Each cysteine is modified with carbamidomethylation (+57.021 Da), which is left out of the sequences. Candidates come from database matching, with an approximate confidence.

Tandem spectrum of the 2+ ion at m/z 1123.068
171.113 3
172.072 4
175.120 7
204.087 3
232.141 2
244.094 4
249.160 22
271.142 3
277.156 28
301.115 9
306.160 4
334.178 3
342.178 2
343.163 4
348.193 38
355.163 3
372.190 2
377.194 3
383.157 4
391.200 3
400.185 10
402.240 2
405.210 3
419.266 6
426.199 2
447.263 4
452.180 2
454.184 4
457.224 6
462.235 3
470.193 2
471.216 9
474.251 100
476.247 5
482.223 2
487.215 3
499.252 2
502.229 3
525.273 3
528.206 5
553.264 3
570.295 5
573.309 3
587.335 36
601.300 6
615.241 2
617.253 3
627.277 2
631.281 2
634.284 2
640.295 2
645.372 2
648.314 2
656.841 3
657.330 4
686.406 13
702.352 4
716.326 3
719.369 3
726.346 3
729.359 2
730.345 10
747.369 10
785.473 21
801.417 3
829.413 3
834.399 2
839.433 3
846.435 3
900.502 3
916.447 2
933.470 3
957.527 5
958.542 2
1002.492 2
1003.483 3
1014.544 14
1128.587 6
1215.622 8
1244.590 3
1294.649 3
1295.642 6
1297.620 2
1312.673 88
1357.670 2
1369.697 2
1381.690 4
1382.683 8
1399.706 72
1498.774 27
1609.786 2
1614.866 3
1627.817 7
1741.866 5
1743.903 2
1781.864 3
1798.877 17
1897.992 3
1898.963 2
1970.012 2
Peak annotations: 175.120 -> y_1 +R, 306.160 -> y_2 +M, 377.194 -> y_3 +A, 474.251 -> y_4 +P, 587.335 -> y_5 +L, 686.406 -> y_6 +V, 785.473 -> y_7 +V, 900.502 -> y_8 +D, 957.527 -> y_9 +G, 1014.544 -> y_10 +G, 1128.587 -> y_11 +N, 1215.622 -> y_12 +S, 1312.673 -> y_13 +P, 656.841 -> y_13^2, 1399.706 -> y_14 +S, 1498.774 -> y_15 +V, 1627.817 -> y_16 +E, 1741.866 -> y_17 +N, 1798.877 -> y_18 +G, 277.156 -> b_2 +YI, 348.193 -> b_3 +A, 447.263 -> b_4 +V, 747.369 -> b_7 +GNE, 846.435 -> b_8 +V, 933.470 -> b_9 +S, 457.224 -> y_4-NH3, 1295.642 -> y_13-NH3, 1381.690 -> y_14-H2O, 1382.683 -> y_14-NH3, 1781.864 -> y_18-NH3, 601.300 -> b_6-NH3, 729.359 -> b_7-H2O, 730.345 -> b_7-NH3, 829.413 -> b_8-NH3, 916.447 -> b_9-NH3, 249.160 -> a_2, 419.266 -> a_4, 171.113 -> int AV, 172.072 -> int GN, 244.094 -> int NE, 271.142 -> int VGN, 301.115 -> int GNE, 342.178 -> int AVGN, 343.163 -> int NEV, 400.185 -> int VGNE, 528.206 -> int PSNGGD
Peptide: YIAVGNEVSPSNGGDVVLPAMR, very high
Modified residues: none
Elemental formula: C97H157N27O32S
Monoisotopic mass: 2244.1209 Da
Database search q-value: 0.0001
Neutral mass: 2244.121 Da
Residues whose order the peaks leave open: Y1-I2

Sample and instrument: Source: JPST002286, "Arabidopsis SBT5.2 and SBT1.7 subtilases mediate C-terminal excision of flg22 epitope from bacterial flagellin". Sample details: organism: Arabidopsis thaliana; strain: Columbia; material: submerged culture medium; genotype: wild type; medium: B5 liquid medium with 1% sucrose; extract: Lys-C/trypsin digest. The sample was digested using trypsin. The instrument in this experiment was Q Exactive; ions were fragmented by HCD.